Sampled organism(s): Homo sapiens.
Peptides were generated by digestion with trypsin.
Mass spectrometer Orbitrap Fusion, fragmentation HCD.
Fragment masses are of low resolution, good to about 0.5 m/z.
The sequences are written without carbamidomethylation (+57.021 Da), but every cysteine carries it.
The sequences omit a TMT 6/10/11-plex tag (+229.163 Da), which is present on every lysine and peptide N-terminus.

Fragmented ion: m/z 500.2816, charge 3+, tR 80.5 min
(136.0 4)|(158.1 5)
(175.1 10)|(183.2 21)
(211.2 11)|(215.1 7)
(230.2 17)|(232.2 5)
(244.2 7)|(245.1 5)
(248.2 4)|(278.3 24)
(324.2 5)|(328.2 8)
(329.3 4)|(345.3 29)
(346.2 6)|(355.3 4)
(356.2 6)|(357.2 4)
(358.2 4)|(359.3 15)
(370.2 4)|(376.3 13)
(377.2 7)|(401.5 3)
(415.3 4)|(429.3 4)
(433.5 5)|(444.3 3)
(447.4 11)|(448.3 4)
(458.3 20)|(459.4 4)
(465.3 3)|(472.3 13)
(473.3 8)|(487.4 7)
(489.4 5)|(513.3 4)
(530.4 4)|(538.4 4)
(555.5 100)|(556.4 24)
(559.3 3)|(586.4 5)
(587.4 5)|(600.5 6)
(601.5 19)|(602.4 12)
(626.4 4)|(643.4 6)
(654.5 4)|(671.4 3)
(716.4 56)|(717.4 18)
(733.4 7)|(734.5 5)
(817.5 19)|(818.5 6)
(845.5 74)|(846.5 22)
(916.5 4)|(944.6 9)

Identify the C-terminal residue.
R, that is, arginine.

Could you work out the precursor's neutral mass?
In daltons, 1497.823, from (m/z − 1.00728) × 3.

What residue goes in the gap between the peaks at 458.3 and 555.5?
Taking the difference yields 97.2, in agreement with proline (P), residue mass 97.1.

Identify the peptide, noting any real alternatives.
ELEDEVPILGR (prob. 99%)

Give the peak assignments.
m/z 555.5: y(5)+
m/z 845.5: b(5)+
m/z 716.4: b(4)+
m/z 345.3: y(3)+
m/z 556.4: y(5)+ M+1
m/z 278.3: y(5)++
m/z 846.5: b(5)+ M+1
m/z 458.3: y(4)+
m/z 601.5: b(3)+
m/z 817.5: a(5)+
m/z 717.4: b(4)+ M+1
m/z 359.3: b(1)+
m/z 472.3: b(2)+
m/z 175.1: y(1)+
m/z 944.6: b(6)+
m/z 215.1: y(2)-NH3+
m/z 232.2: y(2)+
m/z 654.5: y(6)+
m/z 459.4: y(4)+ M+1
m/z 444.3: a(2)+

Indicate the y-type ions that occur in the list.
y1, y2, y3, y4, y5 and y6.

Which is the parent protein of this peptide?
Transport and Golgi organization protein 1 homolog (MIA3, Q5JRA6), residues 643 to 653.

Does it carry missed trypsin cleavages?
No missed sites.